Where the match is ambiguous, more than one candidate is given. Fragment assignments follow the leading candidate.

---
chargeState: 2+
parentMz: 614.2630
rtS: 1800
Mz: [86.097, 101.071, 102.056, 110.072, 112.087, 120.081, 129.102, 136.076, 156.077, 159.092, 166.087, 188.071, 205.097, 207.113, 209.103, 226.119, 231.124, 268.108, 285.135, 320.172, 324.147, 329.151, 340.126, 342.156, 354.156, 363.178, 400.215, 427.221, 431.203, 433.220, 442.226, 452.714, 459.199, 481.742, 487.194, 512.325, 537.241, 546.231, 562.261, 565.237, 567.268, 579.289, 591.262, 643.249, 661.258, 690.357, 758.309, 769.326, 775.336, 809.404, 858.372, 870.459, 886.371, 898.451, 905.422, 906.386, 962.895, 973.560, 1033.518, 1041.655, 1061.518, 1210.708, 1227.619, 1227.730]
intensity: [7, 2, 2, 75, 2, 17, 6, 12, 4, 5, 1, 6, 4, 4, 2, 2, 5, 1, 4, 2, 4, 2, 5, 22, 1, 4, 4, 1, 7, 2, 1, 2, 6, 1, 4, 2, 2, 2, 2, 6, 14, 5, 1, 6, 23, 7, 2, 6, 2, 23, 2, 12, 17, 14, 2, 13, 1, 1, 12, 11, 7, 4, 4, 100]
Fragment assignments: 205.10 = y1, 342.16 = y2, 567.27 = y4, 769.33 = y6, 906.39 = y7, 459.20 = b4, 546.23 = b5, 661.26 = b6, 758.31 = b7, 886.37 = b8, 324.15 = y2-H2O, 643.25 = b6-H2O, 431.20 = a4, 858.37 = a8, 340.13 = int. HSD, 363.18 = int. PQH, 487.19 = int. FHSD, 101.07 = Q immonium, 110.07 = H immonium, 120.08 = F immonium, 159.09 = W immonium
Best match: SSFHSDPQHW
Conf.: 99%
Mods: none
Elemental formula: C55H70N16O17
Calculated monoisotopic mass: 1226.5105 Da
Share of listed intensity explained: 45%
Backbone bonds with an ion: 7 of 9
Taxon: Homo sapiens
Observed mass: 1226.511 Da
Residues whose order the peaks leave open: S1-F3
Probable second peptide in the scan: RFEEKHAYF, 2+, precursor 613.80. Ions: 166.09 = y1, 329.15 = y2, 433.22 = b3, 562.26 = b4, 690.36 = b5, 898.45 = b7, 1061.52 = b8

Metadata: The sample originates from Homo sapiens. Survey of the MHC class I immunopeptidome of primary high-grade serous ovarian cancer tumors to find tumor-specific antigens, including those from non-exonic and aberrantly expressed sequences. Each tumor was analysed separately, with some tumors injected twice; there are no treatment or control groups. Conditions of this sample: material: ovarian tumor tissue; clinical group: high-grade serous ovarian carcinoma; extract: MHC class I immunoprecipitated peptides (W6/32). The peptides were analyzed without enzymatic digestion. Spectra were acquired on Q Exactive HF.